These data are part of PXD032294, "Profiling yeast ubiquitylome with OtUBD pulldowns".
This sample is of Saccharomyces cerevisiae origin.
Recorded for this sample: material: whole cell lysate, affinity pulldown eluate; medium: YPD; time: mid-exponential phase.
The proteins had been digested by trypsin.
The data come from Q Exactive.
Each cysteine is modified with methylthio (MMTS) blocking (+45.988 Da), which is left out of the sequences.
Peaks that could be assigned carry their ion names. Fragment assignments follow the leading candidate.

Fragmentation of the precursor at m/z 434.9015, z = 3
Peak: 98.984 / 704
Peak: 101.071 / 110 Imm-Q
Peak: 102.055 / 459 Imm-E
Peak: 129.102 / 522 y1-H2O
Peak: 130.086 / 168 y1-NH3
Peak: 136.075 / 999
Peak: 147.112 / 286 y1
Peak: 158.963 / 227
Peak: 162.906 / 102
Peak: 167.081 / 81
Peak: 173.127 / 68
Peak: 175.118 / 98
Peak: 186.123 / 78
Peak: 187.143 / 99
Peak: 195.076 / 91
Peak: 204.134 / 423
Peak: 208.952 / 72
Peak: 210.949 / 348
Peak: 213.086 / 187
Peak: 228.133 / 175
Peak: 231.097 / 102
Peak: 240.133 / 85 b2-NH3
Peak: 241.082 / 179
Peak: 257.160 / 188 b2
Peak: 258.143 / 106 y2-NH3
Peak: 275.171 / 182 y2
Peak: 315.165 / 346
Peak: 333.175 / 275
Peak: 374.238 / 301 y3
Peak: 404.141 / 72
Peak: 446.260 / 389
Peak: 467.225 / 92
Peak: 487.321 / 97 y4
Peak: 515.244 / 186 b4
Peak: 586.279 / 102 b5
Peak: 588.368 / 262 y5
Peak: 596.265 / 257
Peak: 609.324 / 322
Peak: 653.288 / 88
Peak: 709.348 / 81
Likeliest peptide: KQEEAETLVQK
Match probability: 0.99
Other possibilities: nothing close
Elemental formula: C55H95N15O21
Bond coverage: 8 of 10
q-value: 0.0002
Source protein: Ribosome assembly protein RRB1 (RRB1, Q04225)
Residues: 73-83
Measured neutral mass: 1301.683 Da
Order not shown by the fragments: K1-Q2